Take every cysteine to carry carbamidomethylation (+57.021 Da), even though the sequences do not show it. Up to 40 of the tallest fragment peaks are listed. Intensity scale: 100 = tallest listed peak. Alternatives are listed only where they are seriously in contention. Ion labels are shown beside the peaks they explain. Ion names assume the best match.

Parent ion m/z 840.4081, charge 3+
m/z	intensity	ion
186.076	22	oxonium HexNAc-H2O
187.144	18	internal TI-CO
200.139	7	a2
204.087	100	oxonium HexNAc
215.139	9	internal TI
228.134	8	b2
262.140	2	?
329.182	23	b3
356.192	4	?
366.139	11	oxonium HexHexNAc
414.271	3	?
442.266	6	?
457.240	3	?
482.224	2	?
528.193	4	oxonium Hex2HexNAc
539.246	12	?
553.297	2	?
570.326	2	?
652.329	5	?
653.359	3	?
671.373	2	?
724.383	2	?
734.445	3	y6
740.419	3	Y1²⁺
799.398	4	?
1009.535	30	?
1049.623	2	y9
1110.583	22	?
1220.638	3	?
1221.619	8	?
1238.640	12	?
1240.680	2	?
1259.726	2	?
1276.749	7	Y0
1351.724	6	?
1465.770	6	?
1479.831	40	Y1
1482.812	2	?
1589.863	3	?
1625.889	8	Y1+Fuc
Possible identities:
  LN[Glycan:HexNAc3Hex3Fuc1]TTIFLDLVK picked at isotope +1 (0.90)
Modifications: an N-glycan of composition HexNAc3Hex3Fuc1 on N2
Share of listed intensity explained: 64%
Bonds covered: 3 of 10
Protein's organism: Psylliodes chrysocephalus
Order taken from the database: L1-N2, T4-I5, F6-K11

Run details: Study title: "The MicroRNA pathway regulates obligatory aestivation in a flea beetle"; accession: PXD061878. Species of origin: Psylliodes chrysocephalus. Conditions of this sample: material: whole body, adult females (pool of 4). enzyme=trypsin. Recorded with HCD fragmentation (instrument: Q Exactive).